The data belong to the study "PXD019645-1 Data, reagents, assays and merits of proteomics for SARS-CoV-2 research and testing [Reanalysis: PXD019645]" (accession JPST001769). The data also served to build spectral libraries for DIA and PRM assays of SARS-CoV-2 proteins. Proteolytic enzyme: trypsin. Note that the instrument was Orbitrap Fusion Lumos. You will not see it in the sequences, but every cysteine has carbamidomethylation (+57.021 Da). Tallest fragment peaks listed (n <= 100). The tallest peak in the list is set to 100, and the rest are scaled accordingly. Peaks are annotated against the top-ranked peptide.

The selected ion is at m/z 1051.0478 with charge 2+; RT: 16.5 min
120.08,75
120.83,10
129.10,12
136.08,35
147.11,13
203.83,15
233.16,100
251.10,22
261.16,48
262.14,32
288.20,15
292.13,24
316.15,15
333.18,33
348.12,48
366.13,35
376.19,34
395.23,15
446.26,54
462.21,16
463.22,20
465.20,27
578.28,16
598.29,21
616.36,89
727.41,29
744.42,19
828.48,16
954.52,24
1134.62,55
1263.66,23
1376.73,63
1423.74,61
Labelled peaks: y1 147.11, y2 262.14, y3 333.18, y4 446.26, y6 616.36, y7 744.42, y10 1134.62, y11 1263.66, y12 1376.73, b2 261.16, b3 376.19, b4 463.22, y1-18 129.10, y3-17 316.15, y7-17 727.41, y9-17 954.52, a2 233.16, internal SY 251.10, internal YQ 292.13, internal DSY-18 348.12, internal DSY 366.13, internal DSYV 465.20, Imm-F 120.08, Imm-Y 136.08
Sequences that fit:
1. FIDSYVLEYQVQGLLADK [0.99]
Modified residues: none
Elemental formula: C98H149N21O30
Calculated monoisotopic mass: 2100.0779 Da
Precursor mass error: +1.5 ppm
Share of listed intensity explained: 83%
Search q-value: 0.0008
Neutral mass: 2100.081 Da
Order not fixed by the main ion series: F1-I2, Y5-V6, Y9-V11, G13-L14